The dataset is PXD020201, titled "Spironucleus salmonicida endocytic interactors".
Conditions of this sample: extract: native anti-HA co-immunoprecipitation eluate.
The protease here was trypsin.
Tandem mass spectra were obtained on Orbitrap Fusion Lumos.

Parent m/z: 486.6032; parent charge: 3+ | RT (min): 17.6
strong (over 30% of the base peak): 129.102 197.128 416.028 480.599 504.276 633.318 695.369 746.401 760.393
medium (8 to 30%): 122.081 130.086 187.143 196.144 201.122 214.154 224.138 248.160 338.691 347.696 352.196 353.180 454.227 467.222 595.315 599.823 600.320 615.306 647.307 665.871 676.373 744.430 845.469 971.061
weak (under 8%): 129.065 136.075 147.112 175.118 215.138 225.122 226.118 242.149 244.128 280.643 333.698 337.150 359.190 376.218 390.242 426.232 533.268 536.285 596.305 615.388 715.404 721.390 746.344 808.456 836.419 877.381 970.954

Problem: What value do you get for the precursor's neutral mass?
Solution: 1456.788 Da, i.e. (m/z − 1.00728) × 3.

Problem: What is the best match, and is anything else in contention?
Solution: QLQDKVLEQQTK
Conf.: high
Competing matches: none found

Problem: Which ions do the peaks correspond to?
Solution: 147.112 = y1 | 248.160 = y2 | 376.218 = y3 | 504.276 = y4 | 633.318 = y5 | 746.401 = y6 | 845.469 = y7 | 242.149 = b2 | 129.102 = y1-H2O | 130.086 = y1-NH3 | 359.190 = y3-NH3 | 244.128 = y4-NH3++ | 615.306 = y5-H2O | 536.285 = y9-NH3++ | 599.823 = y10-H2O++ | 600.320 = y10-NH3++ | 224.138 = b2-H2O | 225.122 = b2-NH3 | 352.196 = b3-H2O | 353.180 = b3-NH3 | 467.222 = b4-H2O | 595.315 = b5-H2O | 596.305 = b5-NH3 | 695.369 = b6-NH3 | 347.696 = b6-H2O++ | 808.456 = b7-NH3 | 214.154 = a2 | 480.599 = precursor-H2O+++

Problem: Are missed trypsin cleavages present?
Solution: 1, namely after K5.

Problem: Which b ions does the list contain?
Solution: b2.

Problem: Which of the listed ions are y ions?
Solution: y1, y2, y3, y4, y5, y6 and y7.